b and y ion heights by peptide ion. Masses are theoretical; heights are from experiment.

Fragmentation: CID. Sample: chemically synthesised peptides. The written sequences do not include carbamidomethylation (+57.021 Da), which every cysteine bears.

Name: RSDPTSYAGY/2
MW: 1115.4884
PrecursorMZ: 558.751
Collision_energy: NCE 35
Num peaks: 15
182.081 300 y(1)
239.103 539 y(2)
244.140 10 b(2)
310.140 240 y(3)
322.654 10 b(6)^2
359.167 110 b(3)
404.185 50 b(7)^2
439.704 230 b(8)^2
468.215 460 b(9)^2
473.203 200 y(4)
644.300 220 b(6)
758.336 60 y(7)
807.363 539 b(7)
878.400 999 b(8)
935.422 679 b(9)

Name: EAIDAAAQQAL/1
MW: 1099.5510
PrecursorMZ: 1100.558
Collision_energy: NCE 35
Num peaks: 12
459.256 40 y(4)
530.293 50 y(5)
571.272 50 b(6)
601.330 30 y(6)
642.309 130 b(7)
672.367 30 y(7)
770.368 250 b(8)
787.394 90 y(8)
898.427 500 b(9)
900.479 60 y(9)
969.464 999 b(10)
971.516 10 y(10)

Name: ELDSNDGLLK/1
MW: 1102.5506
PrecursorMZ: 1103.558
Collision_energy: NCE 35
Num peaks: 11
358.161 10 b(3)
430.302 739 y(4)
545.329 160 y(5)
659.372 70 y(6)
674.263 20 b(6)
731.284 70 b(7)
746.404 999 y(7)
844.368 230 b(8)
861.431 200 y(8)
957.452 130 b(9)
974.515 160 y(9)

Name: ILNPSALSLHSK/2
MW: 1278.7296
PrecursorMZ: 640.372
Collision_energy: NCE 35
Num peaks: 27
227.175 80 b(2)
234.145 30 y(2)
341.218 180 b(3)
342.706 30 y(6)^2
371.204 30 y(3)
421.740 50 y(8)^2
438.271 10 b(4)
470.267 120 y(9)^2
484.288 30 y(4)
523.803 10 b(10)^2
525.303 170 b(5)
527.288 999 y(10)^2
567.319 30 b(11)^2
571.320 110 y(5)
583.830 110 y(11)^2
596.340 60 b(6)
684.404 70 y(6)
709.424 30 b(7)
755.441 40 y(7)
796.456 20 b(8)
842.473 40 y(8)
909.540 10 b(9)
939.526 729 y(9)
1046.599 40 b(10)
1053.569 420 y(10)
1133.631 40 b(11)
1166.653 20 y(11)

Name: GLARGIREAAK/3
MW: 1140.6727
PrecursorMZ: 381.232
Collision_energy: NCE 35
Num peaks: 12
147.113 40 y(1)
171.113 10 b(2)
289.187 20 y(3)
344.211 20 y(6)^2
362.732 20 b(7)^2
372.722 70 y(7)^2
427.254 70 b(8)^2
450.772 10 y(8)^2
455.272 20 b(5)
462.772 190 b(9)^2
486.291 50 y(9)^2
498.291 999 b(10)^2

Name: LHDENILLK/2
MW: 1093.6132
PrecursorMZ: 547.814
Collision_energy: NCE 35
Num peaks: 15
251.150 400 b(2)
260.197 50 y(2)
366.177 60 b(3)
373.281 40 y(3)
486.365 10 y(4)
491.272 999 y(8)^2
495.220 20 b(4)
600.408 30 y(5)
609.263 20 b(5)
722.347 80 b(6)
729.451 110 y(6)
835.431 110 b(7)
844.477 869 y(7)
948.515 90 b(8)
981.536 10 y(8)

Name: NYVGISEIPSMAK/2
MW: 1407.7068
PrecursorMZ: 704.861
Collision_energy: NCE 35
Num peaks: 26
218.150 20 y(2)
278.114 220 b(2)
349.190 30 y(3)
377.182 420 b(3)
388.205 10 y(7)^2
431.721 20 y(8)^2
434.203 150 b(4)
436.222 40 y(4)
488.263 10 y(9)^2
533.275 969 y(5)
547.287 320 b(5)
566.308 170 y(11)^2
634.320 120 b(6)
646.359 270 y(6)
647.839 180 y(12)^2
763.362 100 b(7)
775.402 270 y(7)
862.434 989 y(8)
876.446 509 b(8)
973.499 30 b(9)
975.518 140 y(9)
1032.539 999 y(10)
1060.531 30 b(10)
1131.608 519 y(11)
1191.571 60 b(11)
1262.609 60 b(12)